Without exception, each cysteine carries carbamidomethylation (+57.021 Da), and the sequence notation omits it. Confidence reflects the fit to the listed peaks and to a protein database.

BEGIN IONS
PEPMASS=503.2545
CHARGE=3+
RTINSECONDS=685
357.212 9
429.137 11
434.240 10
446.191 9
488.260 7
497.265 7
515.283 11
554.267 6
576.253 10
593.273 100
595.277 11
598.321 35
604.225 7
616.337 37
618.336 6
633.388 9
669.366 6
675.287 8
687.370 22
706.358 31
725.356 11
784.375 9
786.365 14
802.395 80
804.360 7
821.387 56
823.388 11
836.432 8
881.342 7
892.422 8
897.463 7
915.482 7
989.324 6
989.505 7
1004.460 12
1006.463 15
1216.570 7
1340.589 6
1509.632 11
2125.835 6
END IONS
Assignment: KDLTGTADICNTAK
Probability: 0.99
Modified residues: only the fixed ones | Mass error: +4.5 ppm | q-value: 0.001 | Observed mass: 1506.742 Da | Specificity: one end was not made by the enzyme | Order not shown by the fragments: K1-L3, T4-G5, C10-N11, T12-K14
Annotated peaks: 357.212: b3, 515.283: b5, 576.253: y5-NH3, 593.273: y5, 595.277: b11++, 598.321: b6-H2O, 616.337: b6, 669.366: b7-H2O, 687.370: b7, 706.358: y6, 802.395: b8, 804.360: y7-NH3, 821.387: y7, 892.422: y8, 897.463: b9-H2O, 915.482: b9

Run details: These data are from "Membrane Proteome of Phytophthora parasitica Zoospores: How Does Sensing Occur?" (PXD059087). The sample was prepared from Phytophthora nicotianae. Sample conditions: material: zoospore flagella membrane fraction; time: zoospore stage; medium: V8 liquid medium, then 2% water agar for 7 days, zoospores released in water; extract: membrane-enriched (Mem-PER), SDS-PAGE gel band in-gel tryptic digest. The proteins were cleaved with trypsin. The instrument used was timsTOF Pro.